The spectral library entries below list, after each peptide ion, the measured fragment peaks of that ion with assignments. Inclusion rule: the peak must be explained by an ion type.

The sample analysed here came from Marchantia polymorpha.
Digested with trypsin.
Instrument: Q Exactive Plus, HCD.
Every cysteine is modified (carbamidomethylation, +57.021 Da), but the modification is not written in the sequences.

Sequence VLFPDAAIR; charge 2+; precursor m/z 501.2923
pk 642.356 100.0 [y6]
pk 185.164 67.0 [a2]
pk 213.159 62.8 [b2]
pk 789.423 54.0 [y7]
pk 321.681 50.5 [y6++]
pk 120.081 49.1 [F immonium]
pk 430.276 30.5 [y4]
pk 395.215 21.5 [y7++]
pk 545.303 19.2 [y5]
pk 175.118 9.0 [y1]
pk 902.505 5.7 [y8]
pk 217.133 4.7 [FP-CO internal]
pk 233.165 3.7 [LF-CO internal]
pk 245.128 3.0 [FP internal]
pk 213.087 3.0 [PD internal]
pk 355.161 2.9 [PDAA internal]
pk 625.332 2.7 [b6-H2O]
pk 360.228 2.6 [b3]
pk 359.240 2.3 [y3]
pk 261.159 2.0 [LF internal]
pk 284.124 1.6 [PDA internal]
pk 312.675 1.6 [y6-H2O++]
pk 772.396 1.4 [y7-NH3]
pk 185.091 1.4 [PD-CO internal]
pk 468.244 1.1 [PDAAI internal]
pk 360.156 1.0 [FPD internal]
pk 624.347 1.0 [y6-H2O]
Chance of being right: 0.99

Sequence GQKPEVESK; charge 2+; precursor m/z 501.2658
pk 129.102 100.0 [y1-H2O]
pk 688.350 73.1 [y6]
pk 147.113 18.4 [y1]
pk 234.145 16.5 [y2]
pk 186.087 15.9 [b2]
pk 816.443 14.7 [y7]
pk 455.212 12.4 [PEVE internal]
pk 462.254 11.9 [y4]
pk 408.729 11.0 [y7++]
pk 169.061 8.3 [b2-NH3]
pk 227.102 6.7 [PE internal]
pk 345.174 6.0 [y3-H2O]
pk 130.086 5.8 [y1-NH3]
Chance of being right: 0.99